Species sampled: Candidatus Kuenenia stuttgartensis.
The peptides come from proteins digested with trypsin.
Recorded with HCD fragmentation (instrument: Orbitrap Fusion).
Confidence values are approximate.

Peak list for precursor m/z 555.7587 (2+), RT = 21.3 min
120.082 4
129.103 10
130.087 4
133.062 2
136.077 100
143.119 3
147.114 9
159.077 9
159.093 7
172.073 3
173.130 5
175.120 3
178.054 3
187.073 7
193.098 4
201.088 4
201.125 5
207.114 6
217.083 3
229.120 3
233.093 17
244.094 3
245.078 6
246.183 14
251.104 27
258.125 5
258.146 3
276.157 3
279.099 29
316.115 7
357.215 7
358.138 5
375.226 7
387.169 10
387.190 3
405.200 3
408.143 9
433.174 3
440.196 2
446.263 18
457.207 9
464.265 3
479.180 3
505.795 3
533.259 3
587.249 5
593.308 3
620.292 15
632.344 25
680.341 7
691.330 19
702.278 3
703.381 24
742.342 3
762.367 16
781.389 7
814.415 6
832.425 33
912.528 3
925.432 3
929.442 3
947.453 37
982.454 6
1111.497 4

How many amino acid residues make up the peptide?
9 residues in total.

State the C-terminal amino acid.
Lysine (K).

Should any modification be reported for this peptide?
No, none to report.

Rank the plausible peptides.
YDEAWAEVK, probability 99%

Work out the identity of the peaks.
129.103 = y1-H2O+ | 130.087 = y1-NH3+ | 136.077 = imm Y | 147.114 = y1+ | 159.093 = imm W | 201.088 = EA internal | 201.125 = EV-CO internal | 217.083 = DE-CO internal | 229.120 = EV internal | 245.078 = DE internal | 246.183 = y2+ | 251.104 = a2+ | 258.125 = AW internal | 279.099 = b2+ | 316.115 = DEA internal | 357.215 = y3-H2O+ | 375.226 = y3+ | 387.169 = EAW internal | 408.143 = b3+ | 446.263 = y4+ | 479.180 = b4+ | 632.344 = y5+ | 703.381 = y6+ | 814.415 = y7-H2O+ | 832.425 = y7+ | 929.442 = y8-H2O+ | 947.453 = y8+

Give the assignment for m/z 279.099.
At m/z 279.099 the ion is b2+, which denotes the first 2 residues (YD), charge 1+.